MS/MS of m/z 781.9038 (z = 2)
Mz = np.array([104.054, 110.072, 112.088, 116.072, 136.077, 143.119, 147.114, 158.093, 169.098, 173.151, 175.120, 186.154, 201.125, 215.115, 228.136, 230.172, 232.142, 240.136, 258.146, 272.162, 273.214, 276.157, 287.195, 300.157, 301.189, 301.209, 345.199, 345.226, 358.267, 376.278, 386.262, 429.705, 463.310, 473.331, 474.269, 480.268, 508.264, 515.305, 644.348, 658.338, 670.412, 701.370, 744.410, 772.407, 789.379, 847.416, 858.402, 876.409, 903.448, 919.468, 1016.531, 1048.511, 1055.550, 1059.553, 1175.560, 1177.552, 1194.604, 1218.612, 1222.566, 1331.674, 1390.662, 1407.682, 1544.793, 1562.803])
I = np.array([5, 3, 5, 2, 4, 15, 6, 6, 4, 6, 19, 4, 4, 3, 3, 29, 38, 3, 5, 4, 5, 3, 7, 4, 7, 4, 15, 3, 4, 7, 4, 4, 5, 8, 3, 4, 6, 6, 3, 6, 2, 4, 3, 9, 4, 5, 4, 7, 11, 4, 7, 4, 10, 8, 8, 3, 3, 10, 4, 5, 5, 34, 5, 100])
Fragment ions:
1562.803	precursor
232.142	y2
230.172	tag ion
175.120	y1
903.448	b7
772.407	b6
1016.531	b8
287.195	b1
158.093	y1-NH3
515.305	b3
1331.674	b11
112.088	imm R-NH3
104.054	imm M
386.262	b2
358.267	a2
919.468	y9
701.370	b5
1048.511	y10
1177.552	y11
644.348	b4
215.115	y2-NH3
744.410	a6
Proposed peptides:
1) [TMT6plex]-GVEEGAMLVTDGR (99%)
Chemical formula: C62[13C]4H112N17[15N]O23S; Monoisotopic mass: 1561.7973 Da; Explained intensity: 52%; Cleavages seen: 10 of 12; Protein match: methylmalonate-semialdehyde dehydrogenase (CoA acylating) (mmsA1, Q0KEZ7); Location: 347-359; Measured neutral mass: 1561.793 Da; Order not fixed by the main ion series: V9-D11

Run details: The sample comes from Cupriavidus necator H16. Recorded for this sample: strain: H16; material: cells. Peptides were generated by digestion with trypsin. Analysis was carried out on Q Exactive. Charge deconvolution was applied to those fragments whose charge was readable.